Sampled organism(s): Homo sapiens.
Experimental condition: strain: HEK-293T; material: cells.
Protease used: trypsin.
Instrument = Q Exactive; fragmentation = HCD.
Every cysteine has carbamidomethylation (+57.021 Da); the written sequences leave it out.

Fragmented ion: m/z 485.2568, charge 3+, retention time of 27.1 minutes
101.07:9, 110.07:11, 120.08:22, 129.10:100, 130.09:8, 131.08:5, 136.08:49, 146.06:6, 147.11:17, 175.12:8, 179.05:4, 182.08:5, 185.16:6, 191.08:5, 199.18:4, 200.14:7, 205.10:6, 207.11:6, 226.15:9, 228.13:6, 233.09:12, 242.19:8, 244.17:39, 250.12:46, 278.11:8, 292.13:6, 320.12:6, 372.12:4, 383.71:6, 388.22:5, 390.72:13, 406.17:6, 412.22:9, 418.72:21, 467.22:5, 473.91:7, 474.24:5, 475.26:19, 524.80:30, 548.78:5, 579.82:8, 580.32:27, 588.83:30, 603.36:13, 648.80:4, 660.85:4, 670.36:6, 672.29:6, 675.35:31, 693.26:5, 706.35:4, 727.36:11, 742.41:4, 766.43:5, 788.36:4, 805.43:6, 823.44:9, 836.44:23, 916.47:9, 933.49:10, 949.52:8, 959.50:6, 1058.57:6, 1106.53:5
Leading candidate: NYQVLPDRSHPK
Confidence: 0.99
Modified residues: none
Precursor error: +0.8 ppm
Backbone bonds with an ion: 7 of 11
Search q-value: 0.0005
Measured neutral mass: 1452.749 Da
Identified fragments:
101.07  imm. Q
110.07  imm. H
129.10  y1-H2O
130.09  y1-NH3
136.08  imm. Y
147.11  y1
200.14  int. QV-CO
226.15  y2-H2O
228.13  int. QV
244.17  y2
250.12  a2
278.11  b2
292.13  int. YQ
406.17  b3
418.72  y7^2
475.26  y8^2
524.80  y9^2
579.82  y10-H2O^2
580.32  y10-NH3^2
588.83  y10^2
670.36  y11^2
836.44  y7
949.52  y8